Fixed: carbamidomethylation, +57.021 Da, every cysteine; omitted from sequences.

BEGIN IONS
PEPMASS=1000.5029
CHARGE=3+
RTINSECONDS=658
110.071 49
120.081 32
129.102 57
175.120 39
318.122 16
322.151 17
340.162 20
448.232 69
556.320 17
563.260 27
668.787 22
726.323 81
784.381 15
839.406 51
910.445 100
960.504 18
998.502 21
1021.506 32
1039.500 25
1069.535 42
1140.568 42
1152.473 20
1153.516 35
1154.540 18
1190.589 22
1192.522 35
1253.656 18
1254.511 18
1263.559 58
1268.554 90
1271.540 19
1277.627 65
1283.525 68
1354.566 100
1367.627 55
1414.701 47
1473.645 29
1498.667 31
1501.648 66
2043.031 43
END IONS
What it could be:
1. LKEEEESLPGFVNLHSTETQTAGVIDR | low, 60%
Precursor neutral mass: 2998.487 Da
Assigned peaks:
* 110.071 = imm H
* 120.081 = imm F
* 175.120 = y1
* 960.504 = y9
* 1021.506 = y19^2
* 1069.535 = y20-17^2
* 1190.589 = y11
* 1277.627 = y12
* 1414.701 = y13
Looks chimeric with: IEFEQTLAANEQAGPINR, 2+, precursor 1001.00. Ions: y5 556.320, y9 998.502, y11 1140.568, y12 1253.656

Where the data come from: The protease used was trypsin. Instrument: Orbitrap Fusion Lumos.